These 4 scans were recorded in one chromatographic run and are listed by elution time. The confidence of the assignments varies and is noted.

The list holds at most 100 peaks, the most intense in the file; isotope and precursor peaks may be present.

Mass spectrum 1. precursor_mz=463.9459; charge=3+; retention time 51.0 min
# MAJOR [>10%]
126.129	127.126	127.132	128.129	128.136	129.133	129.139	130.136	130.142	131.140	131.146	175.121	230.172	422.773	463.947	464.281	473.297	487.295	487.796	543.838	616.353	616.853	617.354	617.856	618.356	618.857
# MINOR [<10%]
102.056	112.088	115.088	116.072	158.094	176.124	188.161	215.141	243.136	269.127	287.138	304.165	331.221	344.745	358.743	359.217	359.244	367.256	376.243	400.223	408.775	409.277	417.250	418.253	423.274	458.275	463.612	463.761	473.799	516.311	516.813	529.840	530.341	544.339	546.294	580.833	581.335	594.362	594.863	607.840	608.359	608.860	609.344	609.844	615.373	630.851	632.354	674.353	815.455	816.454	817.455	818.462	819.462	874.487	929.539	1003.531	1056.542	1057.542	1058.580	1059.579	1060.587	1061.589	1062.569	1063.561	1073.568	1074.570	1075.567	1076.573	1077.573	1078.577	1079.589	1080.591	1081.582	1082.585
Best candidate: [TMT6plex]-EK[TMT6plex]QELER
Certainty: near certain, 99%
Calculated monoisotopic mass: 1388.8029 Da | Protein's organism: Desulfitobacterium hafniense
Annotation: 175.121: y1, 304.165: y2, 417.250: y3, 546.294: y4, 674.353: y5, 516.311: y6++, 359.217: b1, 358.743: b2++, 422.773: b3++, 487.295: b4++, 543.838: b5++, 608.359: b6++, 158.094: y1-NH3, 287.138: y2-NH3, 400.223: y3-NH3, 331.221: a1, 458.275: precursor-NH3+++, 463.947: precursor+++, 615.373: internal K[TMT6plex]QE, 102.056: imm. E, 112.088: imm. R-NH3, 230.172: tag ion, 126.129: reporter, 127.126: reporter, 127.132: reporter, 128.129: reporter, 128.136: reporter, 129.133: reporter, 129.139: reporter, 130.136: reporter, 130.142: reporter, 131.140: reporter, 131.146: reporter, 176.124: y1 13C, 359.244: b2++ 13C, 418.253: y3 13C, 423.274: b3++ 13C, 464.281: precursor+++ 13C, 487.796: b4++ 13C, 516.813: y6++ 13C, 544.339: b5++ 13C, 608.860: b6++ 13C

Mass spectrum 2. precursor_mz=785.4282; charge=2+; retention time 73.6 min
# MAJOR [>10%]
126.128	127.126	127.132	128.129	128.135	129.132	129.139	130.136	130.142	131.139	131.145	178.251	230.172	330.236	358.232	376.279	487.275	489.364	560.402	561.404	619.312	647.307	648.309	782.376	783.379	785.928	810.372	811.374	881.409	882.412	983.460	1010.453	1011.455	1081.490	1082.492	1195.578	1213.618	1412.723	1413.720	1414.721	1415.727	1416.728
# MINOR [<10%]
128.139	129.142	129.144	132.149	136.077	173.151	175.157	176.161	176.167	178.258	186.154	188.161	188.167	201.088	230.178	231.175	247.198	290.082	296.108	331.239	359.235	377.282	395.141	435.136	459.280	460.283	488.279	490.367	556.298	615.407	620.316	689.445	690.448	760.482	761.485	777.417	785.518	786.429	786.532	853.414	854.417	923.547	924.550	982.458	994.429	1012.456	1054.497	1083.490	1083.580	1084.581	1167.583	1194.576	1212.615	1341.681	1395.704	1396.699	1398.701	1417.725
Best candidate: [TMT6plex]-QEC[Carbamidomethyl]YAEALK[TMT6plex]
Certainty: near certain, 99%
Calculated monoisotopic mass: 1568.8274 Da | Protein's organism: Desulfitobacterium hafniense
Annotation: 376.279: y1, 489.364: y2, 560.402: y3, 689.445: y4, 760.482: y5, 923.547: y6, 1083.580: y7, 1212.615: y8, 358.232: b1, 487.275: b2, 647.307: b3, 810.372: b4, 881.409: b5, 1010.453: b6, 1081.490: b7, 1194.576: b8, 330.236: a1, 459.280: a2, 619.312: a3, 782.376: a4, 853.414: a5, 982.458: a6, 395.141: internal C[Carbamidomethyl]YA, 136.077: imm. Y, 230.172: tag ion, 126.128: reporter, 127.126: reporter, 127.132: reporter, 128.129: reporter, 128.135: reporter, 128.139: reporter, 129.132: reporter, 129.139: reporter, 129.142: reporter, 129.144: reporter, 130.136: reporter, 130.142: reporter, 131.139: reporter, 131.145: reporter, 132.149: reporter 13C, 231.175: tag ion 13C, 331.239: a1 13C, 359.235: b1 13C, 377.282: y1 13C, 460.283: a2 13C, 488.279: b2 13C, 490.367: y2 13C, 561.404: y3 13C, 620.316: a3 13C, 648.309: b3 13C, 690.448: y4 13C

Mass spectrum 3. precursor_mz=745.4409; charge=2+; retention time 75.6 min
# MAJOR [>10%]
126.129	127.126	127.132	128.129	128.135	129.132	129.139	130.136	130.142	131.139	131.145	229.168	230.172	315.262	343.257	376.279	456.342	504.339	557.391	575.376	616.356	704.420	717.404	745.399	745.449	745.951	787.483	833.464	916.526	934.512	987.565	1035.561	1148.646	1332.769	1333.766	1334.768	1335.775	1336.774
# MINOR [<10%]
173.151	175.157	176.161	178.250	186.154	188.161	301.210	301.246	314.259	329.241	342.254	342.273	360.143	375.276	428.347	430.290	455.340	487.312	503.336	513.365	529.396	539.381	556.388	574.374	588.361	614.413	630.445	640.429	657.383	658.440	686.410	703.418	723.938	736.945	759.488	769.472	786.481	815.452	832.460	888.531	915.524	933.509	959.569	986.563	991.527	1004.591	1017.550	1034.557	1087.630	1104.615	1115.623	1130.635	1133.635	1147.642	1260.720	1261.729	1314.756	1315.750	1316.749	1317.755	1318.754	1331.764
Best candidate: [TMT6plex]-ALQDAGELSK[TMT6plex]
Certainty: toss-up, 45%
Annotation: 376.279: y1, 301.210: b1, 657.383: b4, 230.172: tag ion, 126.129: reporter, 127.126: reporter, 127.132: reporter, 128.129: reporter, 128.135: reporter, 129.132: reporter, 129.139: reporter, 130.136: reporter, 130.142: reporter, 131.139: reporter, 131.145: reporter

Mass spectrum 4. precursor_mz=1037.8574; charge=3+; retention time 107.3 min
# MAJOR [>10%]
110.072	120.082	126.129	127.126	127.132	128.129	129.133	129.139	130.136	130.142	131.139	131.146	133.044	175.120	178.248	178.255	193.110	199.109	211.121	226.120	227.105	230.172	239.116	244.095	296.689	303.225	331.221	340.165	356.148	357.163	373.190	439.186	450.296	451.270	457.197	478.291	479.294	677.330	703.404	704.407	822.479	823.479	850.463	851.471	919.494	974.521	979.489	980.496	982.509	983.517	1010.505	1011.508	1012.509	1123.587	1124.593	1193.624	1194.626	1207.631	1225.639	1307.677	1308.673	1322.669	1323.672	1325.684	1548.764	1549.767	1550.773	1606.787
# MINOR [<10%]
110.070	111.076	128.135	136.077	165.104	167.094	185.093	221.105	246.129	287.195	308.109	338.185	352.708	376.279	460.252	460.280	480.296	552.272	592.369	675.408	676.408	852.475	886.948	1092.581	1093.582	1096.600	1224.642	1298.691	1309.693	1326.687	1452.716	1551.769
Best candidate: [TMT6plex]-TFPQFC[Carbamidomethyl]LTTHTPEETIEGVNELYR
Certainty: near certain, 99%
Calculated monoisotopic mass: 3110.5222 Da | Protein's organism: Desulfitobacterium hafniense
Annotation: 175.120: y1, 338.185: y2, 451.270: y3, 979.489: y8, 1092.581: y9, 1193.624: y10, 1322.669: y11, 1548.764: y13, 331.221: b1, 478.291: b2, 703.404: b4, 1010.505: b6, 1123.587: b7, 1224.642: b8, 1325.684: b9, 677.330: y5-NH3, 460.280: b2-H2O, 1307.677: b9-H2O, 303.225: a1, 450.296: a2, 675.408: a4, 982.509: a6, 199.109: internal TP, 211.121: internal TH-CO, 221.105: internal TH-H2O, 226.120: internal PQ, 227.105: internal PE, 239.116: internal TH, 244.095: internal NE, 308.109: internal FC[Carbamidomethyl], 340.165: internal TTH, 356.148: internal PEE, 373.190: internal FPQ, 457.197: internal TPEE, 110.072: imm. H, 120.082: imm. F, 133.044: imm. C(cam), 136.077: imm. Y, 230.172: tag ion, 126.129: reporter, 127.126: reporter, 127.132: reporter, 128.129: reporter, 128.135: reporter, 129.133: reporter, 129.139: reporter, 130.136: reporter, 130.142: reporter, 131.139: reporter, 131.146: reporter, 111.076: imm. H 13C, 479.294: b2 13C, 480.296: b2 13C2, 676.408: a4 13C, 704.407: b4 13C, 980.496: y8 13C, 983.517: a6 13C, 1011.508: b6 13C, 1012.509: b6 13C2, 1093.582: y9 13C, 1124.593: b7 13C, 1194.626: y10 13C, 1308.673: b9-H2O 13C, 1323.672: y11 13C, 1326.687: b9 13C, 1549.767: y13 13C, 1550.773: y13 13C2, 1551.769: y13 13C3

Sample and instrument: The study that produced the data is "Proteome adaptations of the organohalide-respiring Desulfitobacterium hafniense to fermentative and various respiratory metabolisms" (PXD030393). The biological material was derived from Desulfitobacterium hafniense DCB-2. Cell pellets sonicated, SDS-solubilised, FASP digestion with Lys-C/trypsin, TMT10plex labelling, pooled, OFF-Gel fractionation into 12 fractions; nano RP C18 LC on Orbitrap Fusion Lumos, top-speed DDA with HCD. Conditions of this sample: strain: DCB-2; material: cells; extract: OFF-Gel peptide fraction; fraction: 02. Peptides were produced with trypsin as the protease. Acquisition: HCD on Orbitrap Fusion Lumos.